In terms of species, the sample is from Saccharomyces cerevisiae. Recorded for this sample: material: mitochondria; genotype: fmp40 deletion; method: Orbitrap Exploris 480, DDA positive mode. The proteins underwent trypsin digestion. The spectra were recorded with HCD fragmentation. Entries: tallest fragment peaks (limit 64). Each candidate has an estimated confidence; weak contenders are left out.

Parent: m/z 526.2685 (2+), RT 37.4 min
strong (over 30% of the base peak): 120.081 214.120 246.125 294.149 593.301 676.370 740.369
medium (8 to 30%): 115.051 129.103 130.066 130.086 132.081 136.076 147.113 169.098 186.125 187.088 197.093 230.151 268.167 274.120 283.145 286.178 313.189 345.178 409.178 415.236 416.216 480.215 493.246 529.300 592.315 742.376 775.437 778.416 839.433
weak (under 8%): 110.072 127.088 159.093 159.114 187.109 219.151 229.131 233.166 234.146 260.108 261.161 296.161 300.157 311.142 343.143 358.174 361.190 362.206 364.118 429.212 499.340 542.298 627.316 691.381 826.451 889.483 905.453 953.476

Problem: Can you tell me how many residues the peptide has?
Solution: It contains 9 residues.

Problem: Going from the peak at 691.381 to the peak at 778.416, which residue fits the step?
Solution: gap=87.035; residue=serine (S); residue mass=87.032

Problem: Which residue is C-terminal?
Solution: K, lysine.

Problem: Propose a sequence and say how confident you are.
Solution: {"SWSVVMQSK": "99%"}

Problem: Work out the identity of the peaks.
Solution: 129.103 y1-H2O, 130.086 y1-NH3, 147.113 y1, 159.093 Imm-W, 234.146 y2, 246.125 a2, 274.120 b2, 343.143 b3-H2O, 345.178 y3-NH3, 362.206 y3, 493.246 y4, 592.315 y5, 691.381 y6, 778.416 y7

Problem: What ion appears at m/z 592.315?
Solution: m/z 592.315 is y5: the last 5 residues (VMQSK), charge 1+.

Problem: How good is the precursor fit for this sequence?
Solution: The error is +5.3 ppm relative to the theoretical m/z of 526.2657.

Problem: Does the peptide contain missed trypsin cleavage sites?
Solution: There are none.